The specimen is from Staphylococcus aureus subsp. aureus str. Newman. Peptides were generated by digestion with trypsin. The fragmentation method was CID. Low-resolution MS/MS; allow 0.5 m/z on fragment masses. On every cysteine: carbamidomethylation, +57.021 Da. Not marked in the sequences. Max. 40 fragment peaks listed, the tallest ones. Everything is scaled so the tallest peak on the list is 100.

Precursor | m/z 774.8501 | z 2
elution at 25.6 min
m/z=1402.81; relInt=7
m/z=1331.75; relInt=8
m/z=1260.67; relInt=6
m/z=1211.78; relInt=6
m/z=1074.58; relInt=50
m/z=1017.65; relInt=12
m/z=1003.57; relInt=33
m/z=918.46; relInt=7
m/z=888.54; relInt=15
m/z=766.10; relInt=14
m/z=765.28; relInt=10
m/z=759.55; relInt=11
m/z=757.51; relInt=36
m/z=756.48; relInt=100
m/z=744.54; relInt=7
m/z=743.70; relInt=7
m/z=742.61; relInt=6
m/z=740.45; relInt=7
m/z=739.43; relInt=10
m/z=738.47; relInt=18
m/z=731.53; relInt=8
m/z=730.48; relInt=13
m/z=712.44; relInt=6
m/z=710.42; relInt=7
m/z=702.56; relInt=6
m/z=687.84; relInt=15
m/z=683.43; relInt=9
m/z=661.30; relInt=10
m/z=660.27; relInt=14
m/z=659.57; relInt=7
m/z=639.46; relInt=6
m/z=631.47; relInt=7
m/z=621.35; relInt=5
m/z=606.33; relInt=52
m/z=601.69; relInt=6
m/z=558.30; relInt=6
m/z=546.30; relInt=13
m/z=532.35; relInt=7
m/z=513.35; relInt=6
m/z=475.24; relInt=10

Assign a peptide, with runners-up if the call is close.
{"SSYHADEQVNEAAK": 0.99}

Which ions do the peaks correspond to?
- y_5, 532.35
- y_6, 631.47
- y_7, 759.55
- y_8, 888.54
- y_9, 1003.57
- y_10, 1074.58
- y_11, 1211.78
- y_11 2+, 606.33
- y_12 2+, 687.84
- b_4, 475.24
- b_5, 546.30
- b_6, 661.30
- b_8, 918.46
- b_9, 1017.65
- b_11, 1260.67
- b_12, 1331.75
- b_13, 1402.81
- parent-H2O 2+, 766.10

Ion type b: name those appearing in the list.
b4, b5, b6, b8, b9, b11, b12 and b13.

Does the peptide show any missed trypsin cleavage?
The peptide contains none.